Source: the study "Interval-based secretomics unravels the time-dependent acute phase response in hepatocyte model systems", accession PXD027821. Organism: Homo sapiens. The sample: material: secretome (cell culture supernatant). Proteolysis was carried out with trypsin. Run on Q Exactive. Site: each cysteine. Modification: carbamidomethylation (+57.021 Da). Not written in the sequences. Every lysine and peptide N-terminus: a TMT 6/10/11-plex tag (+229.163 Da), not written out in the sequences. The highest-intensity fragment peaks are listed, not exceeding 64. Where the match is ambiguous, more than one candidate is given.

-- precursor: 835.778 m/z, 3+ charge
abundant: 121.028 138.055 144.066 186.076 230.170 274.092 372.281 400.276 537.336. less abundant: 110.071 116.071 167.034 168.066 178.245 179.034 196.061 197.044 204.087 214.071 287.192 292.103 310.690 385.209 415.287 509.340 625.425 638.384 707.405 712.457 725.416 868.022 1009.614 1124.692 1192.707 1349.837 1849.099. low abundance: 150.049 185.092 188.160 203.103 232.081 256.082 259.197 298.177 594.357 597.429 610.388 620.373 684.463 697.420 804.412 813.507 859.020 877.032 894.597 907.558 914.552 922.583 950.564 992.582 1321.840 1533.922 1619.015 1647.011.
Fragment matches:
* 116.071 = y1
* 203.103 = y2
* 914.552 = y7
* 1124.692 = y9
* 287.192 = b1
* 400.276 = b2
* 537.336 = b3
* 638.384 = b4
* 725.416 = b5
* 992.582 = b8
* 1349.837 = b9
* 1533.922 = b11
* 1647.011 = b12
* 185.092 = y2-18
* 298.177 = y3-18
* 385.209 = y4-18
* 620.373 = b4-18
* 310.690 = b4-18^2
* 707.405 = b5-18
* 259.197 = a1
* 372.281 = a2
* 509.340 = a3
* 610.388 = a4
* 697.420 = a5
* 1321.840 = a9
* 1619.015 = a12
* 138.055 = HexNAc fragment
* 144.066 = HexNAc fragment
* 168.066 = HexNAc-2H2O
* 186.076 = HexNAc-H2O
* 204.087 = HexNAc
* 274.092 = NeuAc-H2O
* 292.103 = NeuAc
* 1849.099 = Y0
* 415.287 = int. GK
* 625.425 = int. PLGK
* 110.071 = imm H
* 230.170 = cleaved tag
First choice: GIHTSPLGKPSLSP with O-linked sugar of composition HexNAc1Hex1NeuAc1 (+656.228 Da) (unlocalised)
Confidence in the match: 90%
Competing matches: n/a
Observed mass: 2504.312 Da